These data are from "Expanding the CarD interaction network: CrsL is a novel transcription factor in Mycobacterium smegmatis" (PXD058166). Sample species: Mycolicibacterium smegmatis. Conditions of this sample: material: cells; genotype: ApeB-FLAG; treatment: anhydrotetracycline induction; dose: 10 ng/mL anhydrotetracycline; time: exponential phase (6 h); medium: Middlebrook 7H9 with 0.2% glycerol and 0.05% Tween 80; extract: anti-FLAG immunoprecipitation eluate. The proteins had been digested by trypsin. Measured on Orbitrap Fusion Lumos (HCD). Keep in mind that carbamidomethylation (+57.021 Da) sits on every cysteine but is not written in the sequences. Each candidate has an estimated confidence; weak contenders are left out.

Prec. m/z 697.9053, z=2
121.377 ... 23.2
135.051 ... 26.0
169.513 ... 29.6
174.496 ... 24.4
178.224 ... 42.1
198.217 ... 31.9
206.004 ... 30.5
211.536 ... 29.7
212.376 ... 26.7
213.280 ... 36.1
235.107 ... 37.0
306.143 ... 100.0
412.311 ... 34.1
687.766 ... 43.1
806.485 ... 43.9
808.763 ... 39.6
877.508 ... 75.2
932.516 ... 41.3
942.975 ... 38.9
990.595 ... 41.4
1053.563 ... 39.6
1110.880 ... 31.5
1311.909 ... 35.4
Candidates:
#1 YAAVIAVGYVLGAK [90%]
Modified residues: none
Molecular formula: C67H107N15O17
Intensity explained: 28%
Cleavages seen: 4 of 13
Precursor neutral mass: 1393.796 Da
Residues the ladder does not order: Y1-A2, A6-K14
Annotation: b2 235.107 | b3 306.143 | y9 877.508 | y10 990.595